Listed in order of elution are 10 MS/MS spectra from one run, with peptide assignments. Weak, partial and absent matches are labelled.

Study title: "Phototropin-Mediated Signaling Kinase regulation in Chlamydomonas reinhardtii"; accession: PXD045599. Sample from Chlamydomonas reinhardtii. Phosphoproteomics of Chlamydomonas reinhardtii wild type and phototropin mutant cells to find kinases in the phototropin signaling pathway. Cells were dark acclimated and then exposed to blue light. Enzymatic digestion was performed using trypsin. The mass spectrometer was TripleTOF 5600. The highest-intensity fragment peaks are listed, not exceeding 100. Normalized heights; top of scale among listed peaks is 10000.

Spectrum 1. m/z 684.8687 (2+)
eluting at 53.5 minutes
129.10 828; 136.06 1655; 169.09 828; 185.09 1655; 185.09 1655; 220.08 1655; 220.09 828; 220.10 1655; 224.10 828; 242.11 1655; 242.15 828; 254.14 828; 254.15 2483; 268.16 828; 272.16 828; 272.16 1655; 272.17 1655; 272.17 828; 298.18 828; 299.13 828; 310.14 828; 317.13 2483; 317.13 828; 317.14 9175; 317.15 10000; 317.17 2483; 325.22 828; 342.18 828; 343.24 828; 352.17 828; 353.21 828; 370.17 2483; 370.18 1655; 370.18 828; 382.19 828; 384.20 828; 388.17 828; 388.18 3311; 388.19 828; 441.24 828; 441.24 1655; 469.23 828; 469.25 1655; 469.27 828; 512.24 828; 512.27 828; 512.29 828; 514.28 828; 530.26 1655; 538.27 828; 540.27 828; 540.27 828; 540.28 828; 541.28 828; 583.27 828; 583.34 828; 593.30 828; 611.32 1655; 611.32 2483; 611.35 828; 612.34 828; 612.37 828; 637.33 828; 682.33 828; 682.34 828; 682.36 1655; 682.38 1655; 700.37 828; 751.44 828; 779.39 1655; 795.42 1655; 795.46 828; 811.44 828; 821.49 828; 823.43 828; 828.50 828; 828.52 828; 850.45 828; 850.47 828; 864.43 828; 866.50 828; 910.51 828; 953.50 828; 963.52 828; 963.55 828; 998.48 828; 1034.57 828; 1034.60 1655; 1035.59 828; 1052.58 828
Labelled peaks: 220.10 y_3 +SGG; 317.15 y_4 +P; 388.18 y_5 +A; 530.26 y_7 +AA; 700.37 y_9 +AV; 998.48 y_13; 272.16 b_3 +LAS; 612.34 b_7; 910.51 b_11; 1052.58 b_13 +AA; 370.18 y_5-H2O; 512.24 y_7-H2O; 611.32 y_8-H2O; 682.36 y_9-H2O; 254.15 b_3-H2O; 963.52 b_12-H2O; 1034.57 b_13-H2O
Leading candidate: LASVPSGGAVAAAPSGG
Confidence in the match: 99%

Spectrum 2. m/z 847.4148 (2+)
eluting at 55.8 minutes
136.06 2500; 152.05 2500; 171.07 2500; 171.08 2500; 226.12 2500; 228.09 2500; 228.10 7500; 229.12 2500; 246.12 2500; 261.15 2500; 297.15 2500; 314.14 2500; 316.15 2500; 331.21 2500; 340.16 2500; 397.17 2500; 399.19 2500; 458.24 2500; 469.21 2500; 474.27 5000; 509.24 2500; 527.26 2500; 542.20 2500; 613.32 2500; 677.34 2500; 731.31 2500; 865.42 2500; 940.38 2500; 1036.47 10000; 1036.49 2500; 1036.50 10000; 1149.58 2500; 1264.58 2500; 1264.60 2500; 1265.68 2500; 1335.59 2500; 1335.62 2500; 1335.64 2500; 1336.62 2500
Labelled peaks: 474.27 y_4; 865.42 y_7 +NYN; 1036.49 y_9 +GN; 1149.58 y_10 +L; 1264.60 y_11 +D; 1335.62 y_12 +A; 171.08 b_2-H2O; 228.10 b_3-H2O; 1336.62 y_12 M+1
Leading candidate: STGIADLGNNYNNVNK
Confidence in the match: 90%

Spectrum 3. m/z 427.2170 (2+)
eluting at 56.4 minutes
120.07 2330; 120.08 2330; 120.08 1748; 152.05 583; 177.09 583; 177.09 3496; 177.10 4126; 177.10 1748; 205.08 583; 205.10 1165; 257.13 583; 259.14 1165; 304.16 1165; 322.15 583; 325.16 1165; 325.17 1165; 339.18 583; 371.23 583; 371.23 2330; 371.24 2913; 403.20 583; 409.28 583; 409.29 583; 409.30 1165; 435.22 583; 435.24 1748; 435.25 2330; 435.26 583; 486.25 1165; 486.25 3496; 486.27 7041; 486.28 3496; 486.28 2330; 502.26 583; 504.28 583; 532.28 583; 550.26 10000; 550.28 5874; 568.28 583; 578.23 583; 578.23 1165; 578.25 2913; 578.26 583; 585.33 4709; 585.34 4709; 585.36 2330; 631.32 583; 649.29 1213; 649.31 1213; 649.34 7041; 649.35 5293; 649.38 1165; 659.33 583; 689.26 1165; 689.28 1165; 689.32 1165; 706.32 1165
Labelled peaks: 322.15 y_2 +M[Oxidation]R; 435.24 y_3 +L; 550.26 y_4 +D; 649.34 y_5 +V; 325.17 y_5(2+); 205.10 b_2 +GF; 304.16 b_3 +V; 532.28 b_5 +DL; 371.24 y_3-CH4SO; 486.27 y_4-CH4SO; 585.33 y_5-CH4SO; 631.32 y_5-H2O; 177.10 a_2; 504.28 a_5; 120.08 F immonium
Leading candidate: GFVDLM[Oxidation]R
Confidence in the match: 95%

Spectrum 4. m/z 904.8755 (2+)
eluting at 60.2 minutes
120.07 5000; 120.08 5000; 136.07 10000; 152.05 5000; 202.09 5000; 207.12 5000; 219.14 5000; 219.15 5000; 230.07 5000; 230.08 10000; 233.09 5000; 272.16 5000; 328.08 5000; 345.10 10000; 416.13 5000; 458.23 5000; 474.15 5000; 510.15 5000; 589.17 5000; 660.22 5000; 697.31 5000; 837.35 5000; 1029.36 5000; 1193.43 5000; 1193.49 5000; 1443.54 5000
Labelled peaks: 219.14 y_2 +VT; 230.08 b_2 +ND; 345.10 b_3 +D; 474.15 b_4 +E; 589.17 b_5 +D; 660.22 b_6 +A; 1193.43 b_10; 1443.54 b_12 +YS; 328.08 b_3-NH3; 1029.36 b_9-NH3; 458.23 internal AKEE
Leading candidate: NDDEDAKEEM[Oxidation]YSFVT
Confidence in the match: 99%

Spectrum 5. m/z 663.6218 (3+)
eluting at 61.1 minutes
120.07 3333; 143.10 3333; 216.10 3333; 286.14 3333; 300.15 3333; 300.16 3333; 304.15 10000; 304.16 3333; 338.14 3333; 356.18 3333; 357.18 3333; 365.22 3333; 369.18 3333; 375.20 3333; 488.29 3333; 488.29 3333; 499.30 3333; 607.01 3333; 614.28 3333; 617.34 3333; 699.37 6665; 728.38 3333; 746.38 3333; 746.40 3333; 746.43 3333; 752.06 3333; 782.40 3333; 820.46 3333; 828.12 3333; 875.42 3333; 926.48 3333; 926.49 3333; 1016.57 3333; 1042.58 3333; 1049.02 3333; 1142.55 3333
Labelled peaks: 304.16 y_2 +ER; 375.20 y_3 +A; 488.29 y_4 +L; 617.34 y_5 +E; 746.38 y_6 +E; 875.42 y_7 +E; 216.10 b_2 +NT; 300.16 y_5-H2O(2+); 728.38 y_6-H2O; 369.18 b_4-NH3; 286.14 internal AVD
Leading candidate: NTAVDLADM[Oxidation]S[Phospho]EEELAER
Confidence in the match: 85%
Runners-up: NT[Phospho]AVDLADM[Oxidation]SEEELAER (5%)

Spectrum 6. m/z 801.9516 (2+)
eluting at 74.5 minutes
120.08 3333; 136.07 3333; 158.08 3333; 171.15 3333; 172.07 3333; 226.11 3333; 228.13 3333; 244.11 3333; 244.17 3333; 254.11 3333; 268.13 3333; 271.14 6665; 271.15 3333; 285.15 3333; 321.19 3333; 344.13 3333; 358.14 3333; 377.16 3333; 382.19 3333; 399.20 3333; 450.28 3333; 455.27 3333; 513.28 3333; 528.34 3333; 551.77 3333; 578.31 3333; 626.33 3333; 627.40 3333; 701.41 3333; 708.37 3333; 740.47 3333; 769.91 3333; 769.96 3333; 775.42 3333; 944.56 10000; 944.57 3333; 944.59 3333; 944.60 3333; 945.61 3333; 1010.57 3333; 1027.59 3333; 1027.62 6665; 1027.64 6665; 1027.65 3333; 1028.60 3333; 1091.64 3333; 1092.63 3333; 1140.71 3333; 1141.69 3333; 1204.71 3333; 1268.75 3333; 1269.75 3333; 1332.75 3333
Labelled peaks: 244.17 y_2 +PK; 627.40 y_5 +VQR; 740.47 y_6 +L; 944.57 y_8 +GF; 1204.71 y_10 +IM[Oxidation]; 1332.75 y_11 +Q; 172.07 b_1 +[Carbamyl]-Q; 271.14 b_2 +V; 399.20 b_3 +Q; 1027.62 y_9-CH4SO; 1268.75 y_11-CH4SO; 254.11 b_2-NH3; 1269.75 y_11-CH4SO M+1
Leading candidate: [Carbamyl]-QVQIM[Oxidation]GFLVQRPK
Confidence in the match: 90%

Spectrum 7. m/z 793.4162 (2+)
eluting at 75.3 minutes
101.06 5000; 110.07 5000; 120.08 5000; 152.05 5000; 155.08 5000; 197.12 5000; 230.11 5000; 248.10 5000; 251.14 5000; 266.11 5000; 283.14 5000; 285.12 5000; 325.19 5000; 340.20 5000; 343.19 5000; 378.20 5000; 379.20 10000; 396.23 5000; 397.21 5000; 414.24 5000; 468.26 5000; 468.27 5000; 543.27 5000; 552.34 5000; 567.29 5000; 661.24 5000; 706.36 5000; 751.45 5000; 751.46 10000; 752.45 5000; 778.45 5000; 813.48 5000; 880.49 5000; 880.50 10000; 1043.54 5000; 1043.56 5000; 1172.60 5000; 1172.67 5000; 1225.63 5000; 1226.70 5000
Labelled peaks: 340.20 y_3 +HIA; 468.26 y_5 +AG; 751.45 y_8 +GLI; 880.49 y_9 +E; 1043.56 y_10 +Y; 1172.60 y_11 +E; 414.24 b_4; 543.27 b_5 +E; 1225.63 y_12-H2O; 325.19 b_3-H2O; 396.23 b_4-H2O; 397.21 b_4-NH3; 110.07 H immonium
Leading candidate: LTQAEYEGLIAGHIA
Confidence in the match: 90%

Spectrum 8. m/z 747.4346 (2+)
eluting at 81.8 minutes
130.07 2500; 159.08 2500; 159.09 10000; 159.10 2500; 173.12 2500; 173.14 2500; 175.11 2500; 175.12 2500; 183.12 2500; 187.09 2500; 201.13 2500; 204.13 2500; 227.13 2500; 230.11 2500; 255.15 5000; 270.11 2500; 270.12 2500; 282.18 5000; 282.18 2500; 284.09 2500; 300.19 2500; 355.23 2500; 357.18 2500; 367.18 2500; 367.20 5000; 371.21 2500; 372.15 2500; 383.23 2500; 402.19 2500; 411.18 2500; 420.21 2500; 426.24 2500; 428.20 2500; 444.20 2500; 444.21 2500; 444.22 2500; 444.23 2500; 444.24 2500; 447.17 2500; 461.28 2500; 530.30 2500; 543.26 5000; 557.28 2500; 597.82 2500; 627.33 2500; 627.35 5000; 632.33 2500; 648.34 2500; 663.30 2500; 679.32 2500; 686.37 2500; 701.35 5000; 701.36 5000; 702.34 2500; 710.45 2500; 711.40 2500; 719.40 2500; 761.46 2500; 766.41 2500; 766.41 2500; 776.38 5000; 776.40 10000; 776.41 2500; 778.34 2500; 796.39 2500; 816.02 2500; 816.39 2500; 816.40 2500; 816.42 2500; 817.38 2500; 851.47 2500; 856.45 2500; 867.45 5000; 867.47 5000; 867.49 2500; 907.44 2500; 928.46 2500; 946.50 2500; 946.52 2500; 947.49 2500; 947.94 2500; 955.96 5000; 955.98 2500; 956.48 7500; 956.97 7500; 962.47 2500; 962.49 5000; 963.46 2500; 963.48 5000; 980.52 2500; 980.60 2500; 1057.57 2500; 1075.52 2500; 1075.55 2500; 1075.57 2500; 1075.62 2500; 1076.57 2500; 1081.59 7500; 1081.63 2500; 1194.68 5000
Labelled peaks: 204.13 y_2 +GK; 367.20 y_3 +Y; 766.41 y_7; 867.45 y_8 +T; 1081.59 y_10 +TI; 1194.68 y_11 +L; 201.13 b_2 +LS; 300.19 b_3 +V; 183.12 b_2-H2O; 282.18 b_3-H2O; 710.45 b_7-H2O
Leading candidate: LSVLTITSNVVYGK
Confidence in the match: 80%

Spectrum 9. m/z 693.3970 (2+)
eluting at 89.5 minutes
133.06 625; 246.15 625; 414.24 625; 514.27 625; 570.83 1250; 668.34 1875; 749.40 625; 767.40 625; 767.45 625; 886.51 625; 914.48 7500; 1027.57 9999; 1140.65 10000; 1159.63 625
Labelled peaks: 246.15 y_2 +IN; 668.34 b_6; 767.40 b_7 +V; 914.48 b_8 +F; 1027.57 b_9 +L; 514.27 b_9(2+); 1140.65 b_10 +L; 570.83 b_10(2+); 749.40 b_7-H2O
Leading candidate: EGIRPDVFLLIN
Confidence in the match: 90%

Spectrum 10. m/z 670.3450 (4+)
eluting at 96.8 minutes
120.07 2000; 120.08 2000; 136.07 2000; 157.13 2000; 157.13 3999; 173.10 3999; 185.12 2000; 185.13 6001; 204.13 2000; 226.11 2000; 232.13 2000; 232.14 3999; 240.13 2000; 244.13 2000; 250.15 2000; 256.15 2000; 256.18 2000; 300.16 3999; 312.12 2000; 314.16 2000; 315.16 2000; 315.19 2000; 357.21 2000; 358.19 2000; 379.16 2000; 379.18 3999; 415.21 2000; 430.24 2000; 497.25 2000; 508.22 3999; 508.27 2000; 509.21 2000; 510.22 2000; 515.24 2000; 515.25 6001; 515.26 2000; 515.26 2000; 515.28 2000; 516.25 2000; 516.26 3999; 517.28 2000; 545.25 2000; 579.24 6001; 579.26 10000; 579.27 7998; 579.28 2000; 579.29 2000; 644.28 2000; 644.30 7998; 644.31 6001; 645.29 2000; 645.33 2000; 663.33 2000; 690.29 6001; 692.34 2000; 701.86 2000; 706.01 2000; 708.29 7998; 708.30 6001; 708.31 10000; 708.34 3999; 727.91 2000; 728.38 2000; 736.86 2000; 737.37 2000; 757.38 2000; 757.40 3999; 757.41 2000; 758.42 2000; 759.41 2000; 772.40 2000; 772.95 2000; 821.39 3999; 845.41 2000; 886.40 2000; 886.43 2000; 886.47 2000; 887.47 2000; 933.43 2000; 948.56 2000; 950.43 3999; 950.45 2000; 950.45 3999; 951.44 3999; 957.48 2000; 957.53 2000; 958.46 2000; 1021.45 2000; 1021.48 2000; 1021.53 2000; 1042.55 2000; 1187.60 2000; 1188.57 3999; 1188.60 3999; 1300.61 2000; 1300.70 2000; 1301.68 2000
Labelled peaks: 232.14 y_2 +GR; 379.18 y_3 +M[Oxidation]; 508.22 y_4 +E; 579.26 y_5 +A; 708.30 y_6 +E; 821.39 y_7 +L; 950.43 y_8 +E; 1021.45 y_9 +A; 185.13 b_2 +AL; 300.16 b_3 +D; 1187.60 b_11; 772.40 b_15(2+); 515.26 y_5-CH4SO; 644.30 y_6-CH4SO; 690.29 y_6-H2O; 757.38 y_7-CH4SO; 886.43 y_8-CH4SO; 1188.57 y_11-NH3; 737.37 y_14-NH3(2+); 157.13 a_2; 1188.60 b_11 M+1
Leading candidate: ALDSETLDKDVLTAALAELEAEM[Oxidation]GR via the M+1 peak
Confidence in the match: 99%